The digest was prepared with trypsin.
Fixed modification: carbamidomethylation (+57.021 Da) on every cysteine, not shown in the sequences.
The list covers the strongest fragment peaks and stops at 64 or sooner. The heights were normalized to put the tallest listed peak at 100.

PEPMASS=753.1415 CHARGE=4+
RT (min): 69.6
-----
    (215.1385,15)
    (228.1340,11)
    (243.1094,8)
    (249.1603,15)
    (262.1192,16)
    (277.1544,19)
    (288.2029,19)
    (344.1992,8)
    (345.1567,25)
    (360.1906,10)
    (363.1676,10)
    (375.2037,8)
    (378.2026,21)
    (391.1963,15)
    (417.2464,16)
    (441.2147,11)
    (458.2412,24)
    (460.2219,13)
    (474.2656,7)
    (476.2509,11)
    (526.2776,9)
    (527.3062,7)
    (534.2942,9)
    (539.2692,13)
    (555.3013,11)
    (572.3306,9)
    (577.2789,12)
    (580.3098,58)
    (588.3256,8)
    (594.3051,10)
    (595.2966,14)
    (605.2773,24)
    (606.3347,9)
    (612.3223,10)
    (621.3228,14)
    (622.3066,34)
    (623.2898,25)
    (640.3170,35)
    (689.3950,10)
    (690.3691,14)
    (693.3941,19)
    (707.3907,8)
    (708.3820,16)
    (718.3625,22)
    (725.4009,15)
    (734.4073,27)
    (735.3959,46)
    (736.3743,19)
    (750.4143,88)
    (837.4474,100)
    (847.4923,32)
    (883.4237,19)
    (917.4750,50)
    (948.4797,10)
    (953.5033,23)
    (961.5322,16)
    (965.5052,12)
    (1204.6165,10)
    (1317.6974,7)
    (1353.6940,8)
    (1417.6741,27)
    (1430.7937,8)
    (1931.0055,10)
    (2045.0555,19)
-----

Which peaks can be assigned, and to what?
m/z 288.2029: y2 +LR
m/z 417.2464: y3 +E
m/z 580.3098: y4 +Y
m/z 693.3941: y5 +L
m/z 750.4143: y6 +G
m/z 837.4474: y7 +S
m/z 965.5052: y8 +Q
m/z 534.2942: b4
m/z 621.3228: b5 +S
m/z 734.4073: b6 +L
m/z 847.4923: b7 +I
m/z 961.5322: b8 +N
m/z 1204.6165: b10 +QD
m/z 1317.6974: b11 +L
m/z 1430.7937: b12 +L
m/z 1931.0055: b17
m/z 2045.0555: b18 +N
m/z 948.4797: y8-NH3
m/z 595.2966: y11-H2O²⁺
m/z 594.3051: b10-NH3²⁺
m/z 707.3907: b12-NH3²⁺
m/z 228.1340: internal-IN
m/z 243.1094: internal-NQ
m/z 249.1603: internal-LY-CO
m/z 277.1544: internal-LY

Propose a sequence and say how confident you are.
KELYSLINQDLLKDEGANQSGLYELR
Certainty: 0.99

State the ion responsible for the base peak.
You are looking at y7 at m/z 837.4474, which corresponds to the last 7 residues (SGLYELR), charge 1+.

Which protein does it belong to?
Ubiquitin carboxyl-terminal hydrolase (SMACR_06800, A0A8S8ZPZ3), residues 440 to 465.

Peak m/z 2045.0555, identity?
mz=2045.0555; ion=b18; description=the first 18 residues (KELYSLINQDLLKDEGAN), charge 1+

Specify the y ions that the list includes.
y2, y3, y4, y5, y6, y7 and y8.